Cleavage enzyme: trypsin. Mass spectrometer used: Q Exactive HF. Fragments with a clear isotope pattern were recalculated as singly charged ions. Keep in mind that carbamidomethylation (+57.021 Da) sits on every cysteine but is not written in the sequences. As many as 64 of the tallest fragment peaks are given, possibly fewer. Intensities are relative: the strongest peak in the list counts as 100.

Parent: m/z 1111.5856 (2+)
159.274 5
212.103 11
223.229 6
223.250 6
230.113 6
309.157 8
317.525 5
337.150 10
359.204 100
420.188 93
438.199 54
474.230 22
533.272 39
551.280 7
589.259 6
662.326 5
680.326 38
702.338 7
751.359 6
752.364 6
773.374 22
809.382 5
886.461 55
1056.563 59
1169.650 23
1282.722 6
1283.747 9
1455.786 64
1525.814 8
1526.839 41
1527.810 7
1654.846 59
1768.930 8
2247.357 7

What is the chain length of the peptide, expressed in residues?
22 amino acid residues.

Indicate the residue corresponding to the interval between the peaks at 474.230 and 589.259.
Spacing 115.029 -> aspartate (D), residue mass 115.027.

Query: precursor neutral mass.
The value is 2221.157 Da, the product of (m/z − 1.00728) and 2.

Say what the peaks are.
{"y3": 359.20, "y4": 474.23, "y5": 589.26, "y6": 702.34, "y7": 773.37, "y8": 886.46, "y10": 1056.56, "y11": 1169.65, "y12": 1282.72, "y15": 1525.81, "y16": 1654.85, "b4-NH3": 337.15, "b5-NH3": 438.20, "b6-NH3": 551.28, "b7-NH3": 680.33, "b8-NH3": 751.36, "int GAT-H2O": 212.10, "int GAT": 230.11}

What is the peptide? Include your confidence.
QPGATLEAGDILGILALDDPSR (confidence 99%)

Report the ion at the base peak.
The identity of the m/z 359.204 peak is y3: the last 3 residues (PSR), charge 1+.

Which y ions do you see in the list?
y3, y4, y5, y6, y7, y8, y10, y11, y12, y15 and y16.

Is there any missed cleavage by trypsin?
No, none.

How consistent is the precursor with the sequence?
theoretical_mz=1111.5868; error=-1.1 ppm.